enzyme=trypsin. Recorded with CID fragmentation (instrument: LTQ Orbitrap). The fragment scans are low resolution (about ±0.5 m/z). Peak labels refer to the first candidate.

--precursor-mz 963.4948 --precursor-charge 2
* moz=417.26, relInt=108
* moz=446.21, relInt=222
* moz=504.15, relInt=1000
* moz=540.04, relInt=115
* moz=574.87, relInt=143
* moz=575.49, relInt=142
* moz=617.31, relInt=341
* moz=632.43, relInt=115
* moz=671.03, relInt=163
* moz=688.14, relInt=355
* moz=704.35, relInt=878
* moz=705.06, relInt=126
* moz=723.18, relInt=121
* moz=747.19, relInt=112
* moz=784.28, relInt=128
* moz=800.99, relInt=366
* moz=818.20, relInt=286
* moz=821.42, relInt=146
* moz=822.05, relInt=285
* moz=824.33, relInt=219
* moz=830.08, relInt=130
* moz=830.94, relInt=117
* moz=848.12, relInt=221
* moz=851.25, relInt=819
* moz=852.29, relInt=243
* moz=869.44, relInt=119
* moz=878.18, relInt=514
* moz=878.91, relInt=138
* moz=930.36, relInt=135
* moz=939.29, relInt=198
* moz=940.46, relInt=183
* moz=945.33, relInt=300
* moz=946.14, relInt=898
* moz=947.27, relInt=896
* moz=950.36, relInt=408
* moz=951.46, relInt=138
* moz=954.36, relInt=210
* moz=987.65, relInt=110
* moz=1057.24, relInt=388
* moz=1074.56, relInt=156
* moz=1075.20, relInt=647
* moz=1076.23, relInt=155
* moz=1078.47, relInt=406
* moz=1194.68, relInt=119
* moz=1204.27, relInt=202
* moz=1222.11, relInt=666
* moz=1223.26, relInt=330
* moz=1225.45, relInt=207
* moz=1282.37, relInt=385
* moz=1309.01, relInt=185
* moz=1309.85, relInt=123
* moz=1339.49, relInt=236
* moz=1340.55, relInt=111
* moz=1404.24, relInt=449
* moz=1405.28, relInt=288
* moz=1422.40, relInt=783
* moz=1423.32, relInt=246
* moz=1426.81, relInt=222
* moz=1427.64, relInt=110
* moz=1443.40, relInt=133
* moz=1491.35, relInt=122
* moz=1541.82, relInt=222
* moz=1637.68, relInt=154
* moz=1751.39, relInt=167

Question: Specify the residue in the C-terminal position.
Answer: Arginine, i.e. R.

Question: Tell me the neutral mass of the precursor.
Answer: Neutral mass: 1924.975 Da; formula: (m/z − 1.00728) × 2.

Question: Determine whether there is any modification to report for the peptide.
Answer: Modifications to report: none.

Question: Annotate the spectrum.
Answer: 417.26 (y3+), 504.15 (y4+), 617.31 (y5+), 704.35 (y6+), 822.05 (y15++), 848.12 (b9+), 851.25 (y7+), 852.29 (y7+ isotope), 869.44 (y16-H2O++), 878.18 (y16++), 950.36 (y8+), 951.46 (y8+ isotope), 954.36 (precursor-H2O++), 1075.20 (b11+), 1076.23 (b11+ isotope), 1078.47 (y9+), 1225.45 (y10+), 1282.37 (y11+), 1339.49 (y12+), 1340.55 (y12+ isotope), 1422.40 (b14+), 1423.32 (b14+ isotope), 1637.68 (b16+)

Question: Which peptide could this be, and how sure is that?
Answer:
1. GILTDSGGFQVFSLSQNR, 99%